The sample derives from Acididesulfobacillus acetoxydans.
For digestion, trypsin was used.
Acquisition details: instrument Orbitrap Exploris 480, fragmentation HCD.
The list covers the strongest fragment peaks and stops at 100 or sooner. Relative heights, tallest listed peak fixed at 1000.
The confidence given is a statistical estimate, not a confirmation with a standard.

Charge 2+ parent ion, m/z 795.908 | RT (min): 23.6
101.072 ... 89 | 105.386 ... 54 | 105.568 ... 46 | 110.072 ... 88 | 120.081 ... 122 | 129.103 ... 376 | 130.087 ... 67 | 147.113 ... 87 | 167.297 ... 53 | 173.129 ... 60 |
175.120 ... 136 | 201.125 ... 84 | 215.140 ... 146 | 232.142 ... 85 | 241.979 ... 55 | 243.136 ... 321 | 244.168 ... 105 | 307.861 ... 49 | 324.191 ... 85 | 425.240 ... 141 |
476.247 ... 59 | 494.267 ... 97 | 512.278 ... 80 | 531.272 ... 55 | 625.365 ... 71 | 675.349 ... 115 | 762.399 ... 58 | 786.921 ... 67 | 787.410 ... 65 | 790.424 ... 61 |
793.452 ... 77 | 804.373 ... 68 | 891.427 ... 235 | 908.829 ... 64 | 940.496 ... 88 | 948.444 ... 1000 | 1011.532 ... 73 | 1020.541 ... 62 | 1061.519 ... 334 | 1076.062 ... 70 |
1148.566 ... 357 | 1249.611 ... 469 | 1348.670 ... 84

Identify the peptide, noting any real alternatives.
ELVTSLGSESENIGR
Confidence: 99%
Alternative assignments: none close

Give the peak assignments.
175.120 is y1; 232.142 is y2; 675.349 is y6; 804.373 is y7; 891.427 is y8; 948.444 is y9; 1061.519 is y10; 531.272 is y10^2+; 1148.566 is y11; 1249.611 is y12; 1348.670 is y13; 243.136 is b2; 787.410 is b8; 324.191 is b3-H2O; 425.240 is b4-H2O; 512.278 is b5-H2O; 625.365 is b6-H2O; 215.140 is a2; 173.129 is VT-CO internal; 201.125 is VT internal